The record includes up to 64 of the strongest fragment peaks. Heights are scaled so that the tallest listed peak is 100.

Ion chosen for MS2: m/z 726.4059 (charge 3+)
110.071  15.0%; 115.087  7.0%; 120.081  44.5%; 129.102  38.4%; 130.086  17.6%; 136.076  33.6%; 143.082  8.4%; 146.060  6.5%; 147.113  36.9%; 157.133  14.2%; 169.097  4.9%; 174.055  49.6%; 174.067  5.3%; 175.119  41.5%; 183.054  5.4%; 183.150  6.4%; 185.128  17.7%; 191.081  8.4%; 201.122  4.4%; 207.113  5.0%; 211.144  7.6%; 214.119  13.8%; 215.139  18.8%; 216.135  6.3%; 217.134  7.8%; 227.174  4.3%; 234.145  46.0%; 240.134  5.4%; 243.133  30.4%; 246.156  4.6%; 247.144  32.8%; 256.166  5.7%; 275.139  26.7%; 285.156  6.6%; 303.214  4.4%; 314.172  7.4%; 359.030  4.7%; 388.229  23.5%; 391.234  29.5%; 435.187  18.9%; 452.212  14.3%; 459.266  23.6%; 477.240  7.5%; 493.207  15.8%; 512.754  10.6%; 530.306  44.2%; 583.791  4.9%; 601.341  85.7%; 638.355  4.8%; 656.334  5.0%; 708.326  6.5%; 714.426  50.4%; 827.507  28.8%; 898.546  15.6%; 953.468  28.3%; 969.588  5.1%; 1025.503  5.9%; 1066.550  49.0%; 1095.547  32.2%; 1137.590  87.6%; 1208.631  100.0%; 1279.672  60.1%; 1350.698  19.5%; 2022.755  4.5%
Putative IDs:
- LADEARPAELAAAALLAAAAAAR | 99%
PTMs: none | Error: -0.2 ppm | Explained intensity: 59% | Backbone bonds with an ion: 15 of 22 | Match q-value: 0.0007 | Organism: Spodoptera frugiperda | Order not shown by the fragments: L1-A2, D3-R6, P7-E9
Ion assignments: 1208.631: b12; 1137.590: b11; 601.341: y7; 1279.672: b13; 714.426: y8; 1066.550: b10; 530.306: y6; 175.119: y1; 243.133: internal-EL; 827.507: y9; 953.468: b9; 459.266: y5; 388.229: y4; 1350.698: b14; 215.139: internal-EL-CO; 185.128: b2; 898.546: y10; 157.133: a2; 214.119: internal-AAA; 143.082: internal-AA; 477.240: b9++; 314.172: internal-AEL; 115.087: internal-AA-CO; 285.156: internal-AAAA; 256.166: internal-LAA; 969.588: y11; 656.334: b6; 169.097: internal-PA; 246.156: y2; 227.174: internal-LL

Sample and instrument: Species listed for the study: Spodoptera frugiperda and Trichoplusia ni. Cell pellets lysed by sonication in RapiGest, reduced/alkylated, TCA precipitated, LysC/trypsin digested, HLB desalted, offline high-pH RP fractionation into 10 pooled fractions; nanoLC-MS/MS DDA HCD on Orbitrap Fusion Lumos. Sample details: strain: Sf21; material: cells; extract: tryptic peptides, high pH reversed-phase prefractionated; method: MaxQuant Andromeda peak list, HCD FTMS. For digestion, trypsin was used. Fragments with a clear isotope pattern were recalculated as singly charged ions.